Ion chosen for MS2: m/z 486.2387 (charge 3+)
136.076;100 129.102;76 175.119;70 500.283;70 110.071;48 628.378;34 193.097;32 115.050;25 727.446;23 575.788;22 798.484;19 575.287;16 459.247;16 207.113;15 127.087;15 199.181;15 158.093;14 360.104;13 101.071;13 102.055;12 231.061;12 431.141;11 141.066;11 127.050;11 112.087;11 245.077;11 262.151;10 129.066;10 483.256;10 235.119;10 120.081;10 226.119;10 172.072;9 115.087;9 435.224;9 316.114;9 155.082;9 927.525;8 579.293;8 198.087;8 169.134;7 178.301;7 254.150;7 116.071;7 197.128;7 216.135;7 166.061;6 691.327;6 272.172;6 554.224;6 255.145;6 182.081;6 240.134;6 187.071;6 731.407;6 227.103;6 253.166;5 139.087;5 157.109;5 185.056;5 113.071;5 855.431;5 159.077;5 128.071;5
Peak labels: 102.055 imm E, 112.087 imm R-NH3, 115.050 b2, 157.109 y1-H2O, 158.093 y1-NH3, 172.072 b3, 175.119 y1, 316.114 internal-DEA, 360.104 internal-DDE, 431.141 internal-ADDE, 483.256 y4-NH3, 500.283 y4, 579.293 y10 2+, 628.378 y5, 727.446 y6, 798.484 y7, 927.525 y8
Putative peptide: GGGGADDEAVKPVER (99%)
Precursor mass error: -0.8 ppm; From protein: Uncharacterized protein (O3P69_019719, A0AAW0T121); Residues the ladder does not order: G4-A5, P12-E14

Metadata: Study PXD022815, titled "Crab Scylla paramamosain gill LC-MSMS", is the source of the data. Organism: Scylla paramamosain. Digestion enzyme: trypsin. Mass spectrometer: Orbitrap Fusion Lumos. Fragmentation method: HCD.